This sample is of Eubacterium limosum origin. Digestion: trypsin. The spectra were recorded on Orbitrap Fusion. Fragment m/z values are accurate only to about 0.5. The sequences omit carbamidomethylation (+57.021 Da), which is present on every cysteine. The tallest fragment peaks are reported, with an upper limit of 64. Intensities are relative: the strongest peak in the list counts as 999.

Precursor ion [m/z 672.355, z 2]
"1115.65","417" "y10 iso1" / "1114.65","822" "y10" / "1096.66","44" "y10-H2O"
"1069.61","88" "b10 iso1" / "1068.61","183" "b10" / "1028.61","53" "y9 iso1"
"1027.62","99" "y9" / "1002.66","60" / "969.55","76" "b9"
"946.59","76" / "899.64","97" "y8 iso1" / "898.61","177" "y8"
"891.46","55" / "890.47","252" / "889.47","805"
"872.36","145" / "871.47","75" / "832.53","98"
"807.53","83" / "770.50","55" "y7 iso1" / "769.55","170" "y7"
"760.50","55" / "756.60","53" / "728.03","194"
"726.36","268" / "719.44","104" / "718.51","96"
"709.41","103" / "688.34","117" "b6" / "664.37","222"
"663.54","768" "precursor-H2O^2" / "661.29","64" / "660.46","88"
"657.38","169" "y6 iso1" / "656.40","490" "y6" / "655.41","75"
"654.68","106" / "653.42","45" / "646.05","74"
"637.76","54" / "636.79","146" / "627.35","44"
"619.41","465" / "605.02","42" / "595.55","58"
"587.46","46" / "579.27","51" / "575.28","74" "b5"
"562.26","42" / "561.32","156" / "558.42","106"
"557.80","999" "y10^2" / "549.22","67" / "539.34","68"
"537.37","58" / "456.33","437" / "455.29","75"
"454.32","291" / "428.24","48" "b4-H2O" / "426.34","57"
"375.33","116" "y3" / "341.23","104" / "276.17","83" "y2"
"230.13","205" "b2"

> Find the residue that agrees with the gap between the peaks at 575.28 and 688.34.
The gap comes to 113.06. The residue that fits is leucine or isoleucine (L/I), residue mass 113.08.

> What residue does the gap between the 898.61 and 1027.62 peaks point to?
The difference is 129.01, which corresponds to glutamate (E), residue mass 129.04.

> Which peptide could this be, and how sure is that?
TQSEELPALVEK (prob. 99%)

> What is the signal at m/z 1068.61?
The ion b10 accounts for m/z 1068.61: the first 10 residues (TQSEELPALV), charge 1+.

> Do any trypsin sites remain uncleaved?
No, none.

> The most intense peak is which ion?
m/z 557.80 is labelled y10^2, which refers to the last 10 residues (SEELPALVEK), charge 2+.

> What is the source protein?
Toxic anion resistance protein (B2M23_10605, A0AAC9QUK8), residues 196 to 207; the same sequence is also encoded elsewhere (other genes: 1).